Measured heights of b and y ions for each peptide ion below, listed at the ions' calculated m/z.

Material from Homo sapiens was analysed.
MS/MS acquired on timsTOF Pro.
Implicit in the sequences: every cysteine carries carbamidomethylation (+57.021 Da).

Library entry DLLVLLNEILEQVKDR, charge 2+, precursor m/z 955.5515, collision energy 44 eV
517.309 64 y_4
554.355 100 b_5
667.439 69 b_6
887.495 48 y_7
1000.579 23 y_8

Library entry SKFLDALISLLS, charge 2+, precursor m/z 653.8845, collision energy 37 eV
219.134 100 y_2
363.203 98 b_3
591.314 96 b_5
645.418 48 y_6
662.351 60 b_6
775.435 44 b_7
888.519 36 b_8
975.551 91 b_9
1088.635 87 b_10

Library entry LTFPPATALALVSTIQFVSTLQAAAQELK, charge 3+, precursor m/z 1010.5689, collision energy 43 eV
389.239 29 y_3
517.298 70 y_4
588.335 58 y_5
627.350 55 b_6
659.372 79 y_6
730.409 89 y_7
858.468 48 y_8
971.552 55 y_9
983.556 40 b_10
1072.600 7 y_10
1096.640 100 b_11
1159.632 25 y_11
1624.931 43 b_16